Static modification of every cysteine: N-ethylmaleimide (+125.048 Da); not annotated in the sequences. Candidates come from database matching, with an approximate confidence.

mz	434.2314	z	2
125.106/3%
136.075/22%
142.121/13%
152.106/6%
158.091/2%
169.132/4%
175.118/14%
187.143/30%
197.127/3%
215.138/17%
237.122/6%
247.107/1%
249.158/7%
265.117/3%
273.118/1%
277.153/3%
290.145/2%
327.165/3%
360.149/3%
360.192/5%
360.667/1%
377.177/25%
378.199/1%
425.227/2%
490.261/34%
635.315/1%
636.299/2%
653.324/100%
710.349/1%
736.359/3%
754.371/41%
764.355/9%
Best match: LTYLSDR
Confidence: near certain
Formula: C38H62N10O13 | Precursor mass error: -1.8 ppm | Backbone bonds with an ion: 6 of 6 | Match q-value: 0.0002
Matched peaks: 175.118 [y1]; 290.145 [y2]; 377.177 [y3]; 490.261 [y4]; 653.324 [y5]; 327.165 [y5²⁺]; 754.371 [y6]; 215.138 [b2]; 378.199 [b3]; 158.091 [y1-NH3]; 273.118 [y2-NH3]; 360.149 [y3-NH3]; 237.122 [y4-NH3²⁺]; 635.315 [y5-H2O]; 636.299 [y5-NH3]; 736.359 [y6-H2O]; 197.127 [b2-H2O]; 360.192 [b3-H2O]; 187.143 [a2]; 425.227 [parent-H2O²⁺]; 247.107 [int(TY-H2O)]; 249.158 [int(YL-CO)]; 265.117 [int(TY)]; 277.153 [int(YL)]; 136.075 [imm(Y)]

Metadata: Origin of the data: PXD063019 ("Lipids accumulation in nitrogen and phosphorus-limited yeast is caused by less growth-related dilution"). Organisms in this study: Yarrowia lipolytica and Rhodotorula toruloides. The sample: strain: IFO0880; material: cells; method: label-free data-dependent acquisition, Orbitrap Fusion Lumos. Cleaved with trypsin. Fragmentation used: HCD.